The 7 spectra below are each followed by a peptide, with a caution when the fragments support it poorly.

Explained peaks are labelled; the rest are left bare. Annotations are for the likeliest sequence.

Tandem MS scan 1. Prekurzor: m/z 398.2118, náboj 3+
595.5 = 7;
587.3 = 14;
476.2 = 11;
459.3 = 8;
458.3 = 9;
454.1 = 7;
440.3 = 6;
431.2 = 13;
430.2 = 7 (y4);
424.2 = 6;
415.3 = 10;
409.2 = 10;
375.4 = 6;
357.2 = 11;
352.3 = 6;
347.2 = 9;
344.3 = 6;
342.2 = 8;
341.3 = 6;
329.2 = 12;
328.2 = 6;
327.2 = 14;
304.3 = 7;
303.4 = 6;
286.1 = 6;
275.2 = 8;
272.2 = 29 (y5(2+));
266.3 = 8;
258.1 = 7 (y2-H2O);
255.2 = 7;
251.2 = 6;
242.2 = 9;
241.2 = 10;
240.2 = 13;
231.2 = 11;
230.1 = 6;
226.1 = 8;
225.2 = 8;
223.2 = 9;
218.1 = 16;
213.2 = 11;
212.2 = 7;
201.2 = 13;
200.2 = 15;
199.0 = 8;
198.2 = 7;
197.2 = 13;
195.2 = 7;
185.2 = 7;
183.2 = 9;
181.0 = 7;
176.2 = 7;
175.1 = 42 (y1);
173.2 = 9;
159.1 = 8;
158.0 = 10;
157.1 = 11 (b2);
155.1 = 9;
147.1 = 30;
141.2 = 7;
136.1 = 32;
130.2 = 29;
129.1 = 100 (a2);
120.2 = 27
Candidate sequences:
* VGLRGS(ph)LPGTR [0.55]
* SLKEEAM(ox)LQK [0.10]

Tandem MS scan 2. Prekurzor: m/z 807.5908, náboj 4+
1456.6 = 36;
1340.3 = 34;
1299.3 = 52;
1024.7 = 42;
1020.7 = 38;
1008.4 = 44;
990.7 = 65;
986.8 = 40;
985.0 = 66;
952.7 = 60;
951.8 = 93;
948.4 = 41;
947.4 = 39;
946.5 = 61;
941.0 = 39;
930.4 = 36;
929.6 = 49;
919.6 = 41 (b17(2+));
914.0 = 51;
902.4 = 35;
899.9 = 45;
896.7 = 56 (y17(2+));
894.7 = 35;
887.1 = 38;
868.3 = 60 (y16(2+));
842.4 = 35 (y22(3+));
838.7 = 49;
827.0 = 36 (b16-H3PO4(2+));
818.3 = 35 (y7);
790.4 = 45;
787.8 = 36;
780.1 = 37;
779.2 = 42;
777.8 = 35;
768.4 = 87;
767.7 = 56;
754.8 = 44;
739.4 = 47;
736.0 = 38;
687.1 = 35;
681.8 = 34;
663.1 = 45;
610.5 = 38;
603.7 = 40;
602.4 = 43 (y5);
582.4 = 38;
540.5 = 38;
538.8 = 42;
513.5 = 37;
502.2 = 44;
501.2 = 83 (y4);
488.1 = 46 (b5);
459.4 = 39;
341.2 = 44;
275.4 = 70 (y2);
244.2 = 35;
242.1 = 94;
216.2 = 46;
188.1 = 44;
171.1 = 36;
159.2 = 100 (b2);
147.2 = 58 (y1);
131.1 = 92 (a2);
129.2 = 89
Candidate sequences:
* ASTNNESS(ph)NHS(ph)FGSLGSLSDKESETPEKK [0.30]
* ASTNNES(ph)SNHS(ph)FGSLGSLSDKESETPEKK [0.15]
* ASTNNESSNHS(ph)FGS(ph)LGSLSDKESETPEKK [0.15]
* ASTNNES(ph)S(ph)NHSFGSLGSLSDKESETPEKK [0.10]
The fragments leave the site open.

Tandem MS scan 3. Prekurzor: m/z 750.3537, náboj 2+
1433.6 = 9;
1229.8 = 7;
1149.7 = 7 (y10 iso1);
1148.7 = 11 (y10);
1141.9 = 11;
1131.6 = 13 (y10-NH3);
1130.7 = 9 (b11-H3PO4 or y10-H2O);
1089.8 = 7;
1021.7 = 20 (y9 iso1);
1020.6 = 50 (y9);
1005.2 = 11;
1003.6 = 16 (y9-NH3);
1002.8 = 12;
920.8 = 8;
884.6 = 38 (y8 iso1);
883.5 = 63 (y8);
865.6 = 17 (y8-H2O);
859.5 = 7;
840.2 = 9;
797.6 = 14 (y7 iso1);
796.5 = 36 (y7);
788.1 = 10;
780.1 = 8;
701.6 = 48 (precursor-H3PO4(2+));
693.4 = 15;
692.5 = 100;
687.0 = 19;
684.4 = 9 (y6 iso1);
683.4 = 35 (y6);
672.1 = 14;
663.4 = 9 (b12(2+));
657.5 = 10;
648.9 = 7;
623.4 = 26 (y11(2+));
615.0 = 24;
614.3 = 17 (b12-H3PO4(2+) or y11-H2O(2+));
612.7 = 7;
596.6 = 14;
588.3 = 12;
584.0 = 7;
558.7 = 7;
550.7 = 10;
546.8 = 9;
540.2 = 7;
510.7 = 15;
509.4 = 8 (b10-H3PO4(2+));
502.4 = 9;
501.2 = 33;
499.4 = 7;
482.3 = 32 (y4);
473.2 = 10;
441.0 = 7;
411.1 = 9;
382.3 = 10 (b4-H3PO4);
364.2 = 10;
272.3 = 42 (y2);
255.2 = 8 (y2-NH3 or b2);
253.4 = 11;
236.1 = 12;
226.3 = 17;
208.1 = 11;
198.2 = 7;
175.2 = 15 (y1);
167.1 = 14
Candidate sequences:
* SS(ph)PQHSLSNPLPR [0.75]
* S(ph)SPQHSLSNPLPR [0.25]
The fragments leave the site open.

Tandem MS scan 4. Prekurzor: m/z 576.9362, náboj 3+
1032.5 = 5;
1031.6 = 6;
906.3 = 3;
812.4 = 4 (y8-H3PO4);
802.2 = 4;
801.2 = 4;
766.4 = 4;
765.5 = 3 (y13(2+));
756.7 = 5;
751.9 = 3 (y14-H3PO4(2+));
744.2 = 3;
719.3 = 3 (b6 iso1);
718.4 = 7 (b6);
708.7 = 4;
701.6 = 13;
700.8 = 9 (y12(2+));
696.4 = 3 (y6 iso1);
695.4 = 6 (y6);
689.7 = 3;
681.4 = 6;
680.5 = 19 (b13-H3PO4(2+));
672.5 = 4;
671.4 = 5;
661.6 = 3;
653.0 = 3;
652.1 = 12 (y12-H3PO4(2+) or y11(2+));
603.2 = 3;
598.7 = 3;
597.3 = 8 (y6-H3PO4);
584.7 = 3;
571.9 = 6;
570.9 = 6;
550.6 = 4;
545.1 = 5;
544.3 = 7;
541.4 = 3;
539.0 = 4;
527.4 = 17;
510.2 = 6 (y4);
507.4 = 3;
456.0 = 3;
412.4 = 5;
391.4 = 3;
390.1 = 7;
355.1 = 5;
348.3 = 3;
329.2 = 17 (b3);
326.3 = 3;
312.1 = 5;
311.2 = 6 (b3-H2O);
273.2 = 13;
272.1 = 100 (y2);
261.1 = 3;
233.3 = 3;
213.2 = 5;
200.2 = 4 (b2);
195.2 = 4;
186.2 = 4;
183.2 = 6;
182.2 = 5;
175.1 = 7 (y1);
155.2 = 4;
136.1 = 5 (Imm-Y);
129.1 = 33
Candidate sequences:
* KAEPYETSQGKGT(ph)PR [0.99]
Cleavages seen: 7 of 14

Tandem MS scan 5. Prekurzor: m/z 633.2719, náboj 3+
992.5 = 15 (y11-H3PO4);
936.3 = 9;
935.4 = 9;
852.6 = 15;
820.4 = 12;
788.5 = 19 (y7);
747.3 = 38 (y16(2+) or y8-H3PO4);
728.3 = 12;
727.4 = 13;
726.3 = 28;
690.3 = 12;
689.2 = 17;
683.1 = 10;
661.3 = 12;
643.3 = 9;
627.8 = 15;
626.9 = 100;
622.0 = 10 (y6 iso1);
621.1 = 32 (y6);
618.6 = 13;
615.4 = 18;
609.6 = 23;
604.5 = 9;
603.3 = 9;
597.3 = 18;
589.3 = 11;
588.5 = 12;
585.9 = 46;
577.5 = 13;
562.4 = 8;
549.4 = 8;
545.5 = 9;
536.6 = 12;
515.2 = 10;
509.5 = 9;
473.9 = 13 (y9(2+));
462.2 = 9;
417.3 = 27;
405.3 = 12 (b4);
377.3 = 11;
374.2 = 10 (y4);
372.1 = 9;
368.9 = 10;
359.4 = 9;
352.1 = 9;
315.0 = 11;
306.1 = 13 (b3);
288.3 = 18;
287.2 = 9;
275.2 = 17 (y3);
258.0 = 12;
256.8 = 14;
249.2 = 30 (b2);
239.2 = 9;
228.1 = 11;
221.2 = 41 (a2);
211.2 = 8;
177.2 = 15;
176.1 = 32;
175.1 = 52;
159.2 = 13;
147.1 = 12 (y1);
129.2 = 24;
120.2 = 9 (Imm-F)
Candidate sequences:
* FTGVASGSTGSTGS(ph)C(cam)SVGAK [0.55]
* FTGVASGSTGSTGSC(cam)S(ph)VGAK [0.20]
* FTGVASGSTGST(ph)GSC(cam)SVGAK [0.15]
The fragments leave the site open.

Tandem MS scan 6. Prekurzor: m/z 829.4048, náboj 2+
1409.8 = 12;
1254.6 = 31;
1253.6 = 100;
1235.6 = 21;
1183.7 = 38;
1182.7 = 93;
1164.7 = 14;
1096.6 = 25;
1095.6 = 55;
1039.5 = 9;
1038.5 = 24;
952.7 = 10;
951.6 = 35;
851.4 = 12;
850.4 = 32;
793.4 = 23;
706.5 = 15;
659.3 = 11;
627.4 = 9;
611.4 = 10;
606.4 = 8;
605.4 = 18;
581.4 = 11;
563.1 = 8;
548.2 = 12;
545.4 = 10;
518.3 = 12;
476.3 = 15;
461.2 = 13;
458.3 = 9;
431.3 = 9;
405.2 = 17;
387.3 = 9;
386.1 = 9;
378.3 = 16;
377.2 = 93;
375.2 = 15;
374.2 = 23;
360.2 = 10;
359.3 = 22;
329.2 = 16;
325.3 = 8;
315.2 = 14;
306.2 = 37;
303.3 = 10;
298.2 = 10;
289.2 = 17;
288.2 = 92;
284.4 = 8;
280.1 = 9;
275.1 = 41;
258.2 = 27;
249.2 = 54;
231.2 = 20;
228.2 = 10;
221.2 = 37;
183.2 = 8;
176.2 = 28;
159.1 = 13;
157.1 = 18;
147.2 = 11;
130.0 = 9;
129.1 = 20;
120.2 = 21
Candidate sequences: no reliable match

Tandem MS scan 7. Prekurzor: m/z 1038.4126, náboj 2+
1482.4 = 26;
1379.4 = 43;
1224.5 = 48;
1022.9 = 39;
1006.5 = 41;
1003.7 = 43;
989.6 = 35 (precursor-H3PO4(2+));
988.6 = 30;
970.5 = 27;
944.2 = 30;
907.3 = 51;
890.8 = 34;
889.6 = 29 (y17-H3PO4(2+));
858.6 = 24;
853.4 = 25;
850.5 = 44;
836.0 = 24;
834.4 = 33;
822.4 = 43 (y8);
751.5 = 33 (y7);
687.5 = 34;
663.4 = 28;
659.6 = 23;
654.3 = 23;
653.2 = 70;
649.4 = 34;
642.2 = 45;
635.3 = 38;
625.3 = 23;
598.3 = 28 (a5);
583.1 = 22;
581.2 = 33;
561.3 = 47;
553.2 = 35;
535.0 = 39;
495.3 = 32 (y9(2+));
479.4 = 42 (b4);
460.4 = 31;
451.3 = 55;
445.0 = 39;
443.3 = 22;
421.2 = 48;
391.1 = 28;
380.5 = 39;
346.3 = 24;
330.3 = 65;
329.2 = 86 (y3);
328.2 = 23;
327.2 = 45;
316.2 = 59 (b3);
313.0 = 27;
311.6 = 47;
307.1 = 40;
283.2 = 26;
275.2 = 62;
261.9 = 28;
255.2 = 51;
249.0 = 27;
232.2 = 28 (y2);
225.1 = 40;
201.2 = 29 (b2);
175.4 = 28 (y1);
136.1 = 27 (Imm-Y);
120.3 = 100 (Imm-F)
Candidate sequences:
* ISDYFEFAGGS(ph)APGTS(ph)PGR [0.80]
* ISDYFEFAGGS(ph)APGT(ph)SPGR [0.10]
* ISDY(ph)FEFAGGSAPGTS(ph)PGR [0.05]
The fragments leave the site open.

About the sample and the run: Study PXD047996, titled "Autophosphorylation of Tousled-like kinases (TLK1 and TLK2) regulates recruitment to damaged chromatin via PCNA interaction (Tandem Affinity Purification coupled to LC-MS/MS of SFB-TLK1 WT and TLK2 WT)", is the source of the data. The analysed material came from Homo sapiens. Data were collected on Orbitrap Fusion. The fragment scans are low resolution (about ±0.5 m/z).